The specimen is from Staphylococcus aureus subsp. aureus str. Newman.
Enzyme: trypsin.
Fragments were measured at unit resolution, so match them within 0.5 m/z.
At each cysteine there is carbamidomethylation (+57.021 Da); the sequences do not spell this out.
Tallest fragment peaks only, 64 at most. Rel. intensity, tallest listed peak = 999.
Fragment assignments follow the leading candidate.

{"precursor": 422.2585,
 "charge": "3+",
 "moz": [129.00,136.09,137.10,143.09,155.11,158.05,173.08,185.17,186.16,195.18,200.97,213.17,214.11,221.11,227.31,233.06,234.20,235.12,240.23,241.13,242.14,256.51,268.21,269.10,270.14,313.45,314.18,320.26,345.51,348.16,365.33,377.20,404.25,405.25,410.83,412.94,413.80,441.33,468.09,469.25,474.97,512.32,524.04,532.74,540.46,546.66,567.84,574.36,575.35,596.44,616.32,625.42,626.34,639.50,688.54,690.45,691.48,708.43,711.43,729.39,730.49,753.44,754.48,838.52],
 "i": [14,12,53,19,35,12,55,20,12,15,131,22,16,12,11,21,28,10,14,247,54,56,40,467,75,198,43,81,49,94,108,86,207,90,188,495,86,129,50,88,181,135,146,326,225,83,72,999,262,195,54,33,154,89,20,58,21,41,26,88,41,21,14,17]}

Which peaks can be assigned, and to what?
441.33 y3 +QQR[Label:13C(6)15N(4)], 512.32 y4 +A, 626.34 y5 +N, 838.52 y7 +LV, 532.74 y9^2 +LI, 540.46 b5, 639.50 b6 +V, 320.26 b6^2, 753.44 b7 +N, 377.20 b7^2, 412.94 b8^2 +A, 708.43 y6-17, 173.08 a2

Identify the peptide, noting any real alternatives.
TVLILVNAQQR[Label:13C(6)15N(4)]
Conf.: very high

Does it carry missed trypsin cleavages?
There are none.

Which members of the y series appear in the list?
y3, y4, y5, y7 and y9.

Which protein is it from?
Transcriptional regulator SarA (sarA, A6QES8), residues 91 to 101.